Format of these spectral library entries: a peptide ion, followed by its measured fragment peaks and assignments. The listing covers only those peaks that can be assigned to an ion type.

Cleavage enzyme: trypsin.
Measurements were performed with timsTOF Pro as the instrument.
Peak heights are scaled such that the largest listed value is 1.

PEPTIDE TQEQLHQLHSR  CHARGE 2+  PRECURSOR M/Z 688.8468
245.125 : 0.100 (y2-NH3)
262.147 : 0.147 (y2)
399.203 : 0.499 (y3)
470.176 : 0.107 (b4-NH3)
487.209 : 0.353 (b4)
512.286 : 0.275 (y4)
574.292 : 0.484 (y9++)
583.260 : 0.117 (b5-NH3)
600.288 : 0.394 (b5)
623.314 : 0.190 (y5-NH3)
629.317 : 0.186 (y10-H2O++)
638.324 : 0.180 (y10++)
640.347 : 0.755 (y5)
679.842 : 0.245 (prec-H2O++)
680.343 : 0.832 (prec-NH3++)
737.353 : 0.175 (b6)
760.367 : 0.234 (y6-NH3)
777.404 : 1.000 (y6)
890.490 : 0.809 (y7)
1001.513 : 0.199 (y8-NH3)
1018.547 : 0.241 (y8)
1147.581 : 0.227 (y9)
Confidence: near certain, 99%

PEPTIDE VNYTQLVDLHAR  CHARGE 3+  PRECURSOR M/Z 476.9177
246.152 : 0.103 (y2)
328.182 : 0.194 (internal LVD)
343.197 : 0.285 (internal TQL)
383.214 : 0.158 (y3)
460.216 : 0.101 (b4-H2O)
496.294 : 0.971 (y4)
611.319 : 0.647 (y5)
710.389 : 1.000 (y6)
823.472 : 0.727 (y7)
934.499 : 0.332 (y8-NH3)
Confidence: near certain, 99%